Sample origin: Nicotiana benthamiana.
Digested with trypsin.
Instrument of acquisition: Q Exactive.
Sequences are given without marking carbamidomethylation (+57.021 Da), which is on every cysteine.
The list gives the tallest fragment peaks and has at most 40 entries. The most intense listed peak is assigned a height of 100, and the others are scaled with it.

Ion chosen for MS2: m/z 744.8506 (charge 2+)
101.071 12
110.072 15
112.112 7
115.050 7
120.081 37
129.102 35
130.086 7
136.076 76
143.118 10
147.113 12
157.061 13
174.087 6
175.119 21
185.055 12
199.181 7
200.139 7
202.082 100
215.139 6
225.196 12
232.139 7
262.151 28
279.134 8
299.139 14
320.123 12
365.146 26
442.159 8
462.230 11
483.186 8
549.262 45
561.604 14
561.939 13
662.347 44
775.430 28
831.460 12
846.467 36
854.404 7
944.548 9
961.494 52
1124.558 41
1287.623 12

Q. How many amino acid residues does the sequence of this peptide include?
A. The peptide is 13 residues long.

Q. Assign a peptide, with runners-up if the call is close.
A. SNYYDALLSAESR
Probability correct: 0.99

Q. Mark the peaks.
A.
ion	m/z
imm Y	136.076
a2	174.087
y1	175.119
b2-NH3	185.055
b2	202.082
y2	262.151
b3	365.146
int. YYD	442.159
y4	462.230
y5	549.262
y6	662.347
y7	775.430
y8	846.467
y9	961.494
y10	1124.558
y11	1287.623

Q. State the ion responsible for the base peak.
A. What appears at m/z 202.082 is b2, namely the first 2 residues (SN), charge 1+.

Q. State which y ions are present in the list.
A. y1, y2, y4, y5, y6, y7, y8, y9, y10 and y11.

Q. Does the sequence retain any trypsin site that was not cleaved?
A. No site was missed.